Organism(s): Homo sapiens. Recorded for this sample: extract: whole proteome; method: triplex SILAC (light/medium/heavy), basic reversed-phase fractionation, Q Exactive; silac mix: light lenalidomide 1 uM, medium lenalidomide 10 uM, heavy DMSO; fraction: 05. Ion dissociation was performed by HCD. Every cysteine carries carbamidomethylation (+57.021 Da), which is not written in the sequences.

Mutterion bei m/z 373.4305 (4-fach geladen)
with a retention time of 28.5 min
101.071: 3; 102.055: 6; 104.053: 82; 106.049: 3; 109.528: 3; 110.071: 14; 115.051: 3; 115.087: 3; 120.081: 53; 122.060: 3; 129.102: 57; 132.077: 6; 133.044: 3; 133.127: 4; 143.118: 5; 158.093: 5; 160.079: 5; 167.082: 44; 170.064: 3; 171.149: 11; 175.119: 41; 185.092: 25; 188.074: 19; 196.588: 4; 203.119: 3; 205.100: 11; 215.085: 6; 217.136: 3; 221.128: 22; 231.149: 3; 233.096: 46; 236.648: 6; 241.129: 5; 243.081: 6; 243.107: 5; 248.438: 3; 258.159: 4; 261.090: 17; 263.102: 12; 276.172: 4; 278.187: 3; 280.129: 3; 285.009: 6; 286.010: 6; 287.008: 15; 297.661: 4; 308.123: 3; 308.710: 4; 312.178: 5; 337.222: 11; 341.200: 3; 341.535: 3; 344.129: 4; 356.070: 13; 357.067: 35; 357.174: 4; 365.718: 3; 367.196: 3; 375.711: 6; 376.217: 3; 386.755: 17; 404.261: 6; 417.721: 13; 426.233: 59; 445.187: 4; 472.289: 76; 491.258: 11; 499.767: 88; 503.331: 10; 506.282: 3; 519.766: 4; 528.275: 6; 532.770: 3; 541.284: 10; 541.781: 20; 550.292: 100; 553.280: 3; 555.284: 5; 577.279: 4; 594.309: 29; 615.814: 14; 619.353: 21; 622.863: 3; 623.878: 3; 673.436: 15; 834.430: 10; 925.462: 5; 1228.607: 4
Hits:
1. MEMTFTRPANHR, secure
Molecular formula: C62H99N21O18S2
Precursor error: +0.7 ppm
Explained intensity: 53%
Bond coverage: 8 of 11
Protein match: 26S proteasome non-ATPase regulatory subunit 13 (PSMD13, Q9UNM6)
Protein's organism: Homo sapiens
Neutral mass: 1489.693 Da
Ions assigned: Imm-E at 102.06, Imm-M at 104.05, Imm-H at 110.07, Imm-F at 120.08, y1-NH3 at 158.09, y1 at 175.12, y3-NH3(2+) at 205.10, a2 at 233.10, b2-H2O at 243.08, internal TR at 258.16, b2 at 261.09, y5(2+) at 297.66, y2 at 312.18, y9(3+) at 367.20, y6(2+) at 375.71, y7-NH3(2+) at 417.72, y7(2+) at 426.23, y8-NH3(2+) at 491.26, y8(2+) at 499.77, y9-H2O(2+) at 541.28, y9-NH3(2+) at 541.78, y9(2+) at 550.29, y5-NH3 at 577.28, y5 at 594.31, y10(2+) at 615.81, y7-NH3 at 834.43